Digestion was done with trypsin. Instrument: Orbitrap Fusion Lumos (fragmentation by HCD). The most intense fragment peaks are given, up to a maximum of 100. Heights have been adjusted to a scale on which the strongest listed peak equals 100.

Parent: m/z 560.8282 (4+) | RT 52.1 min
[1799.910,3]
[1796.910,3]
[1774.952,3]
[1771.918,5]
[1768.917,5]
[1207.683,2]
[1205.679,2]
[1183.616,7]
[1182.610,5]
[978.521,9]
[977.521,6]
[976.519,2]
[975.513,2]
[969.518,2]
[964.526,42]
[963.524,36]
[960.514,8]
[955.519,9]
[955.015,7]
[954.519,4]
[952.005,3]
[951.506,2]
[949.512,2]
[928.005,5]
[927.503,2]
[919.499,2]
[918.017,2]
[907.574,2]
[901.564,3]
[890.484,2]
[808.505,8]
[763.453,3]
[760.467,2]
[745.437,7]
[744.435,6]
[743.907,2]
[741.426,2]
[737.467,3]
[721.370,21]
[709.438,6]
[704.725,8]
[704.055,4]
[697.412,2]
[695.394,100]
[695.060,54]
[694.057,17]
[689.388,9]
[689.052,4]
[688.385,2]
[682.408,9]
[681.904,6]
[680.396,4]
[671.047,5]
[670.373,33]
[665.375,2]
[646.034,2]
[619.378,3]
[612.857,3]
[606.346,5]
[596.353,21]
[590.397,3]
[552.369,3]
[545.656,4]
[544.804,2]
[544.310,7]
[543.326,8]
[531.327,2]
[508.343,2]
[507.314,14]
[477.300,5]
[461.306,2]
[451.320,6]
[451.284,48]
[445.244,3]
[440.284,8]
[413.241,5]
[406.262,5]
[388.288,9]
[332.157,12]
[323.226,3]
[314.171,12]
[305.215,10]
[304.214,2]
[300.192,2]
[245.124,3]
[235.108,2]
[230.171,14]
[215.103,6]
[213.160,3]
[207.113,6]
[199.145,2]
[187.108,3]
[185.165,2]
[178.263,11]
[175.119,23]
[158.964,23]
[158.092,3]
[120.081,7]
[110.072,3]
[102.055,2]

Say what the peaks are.
y1 175.119, y2(2+) 304.214, y4 901.564, y4(2+) 451.284, y7(2+) 760.467, y7(3+) 507.314, y8(3+) 545.656, y10(2+) 918.017, b1 406.262, b2 477.300, b3 606.346, b4 721.370, b6(2+) 612.857, b7(2+) 670.373, b8(2+) 743.907, y1-NH3 158.092, y2-NH3 590.397, y3-NH3 737.467, b6-NH3 1207.683, int DAK[TMTpro] 619.378, imm(E) 102.055, imm(F) 120.081, whole tag 305.215

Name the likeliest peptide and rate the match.
1) [TMTpro]-TAEDAK[TMTpro]DFFK[TMTpro]R | 99%

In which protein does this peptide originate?
Prefoldin subunit 5 (Pfdn5, Q9WU28), residues 95 to 105.

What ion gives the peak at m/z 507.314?
The annotation at m/z 507.314 is y7(3+), which stands for the last 7 residues (AKDFFKR), charge 3+.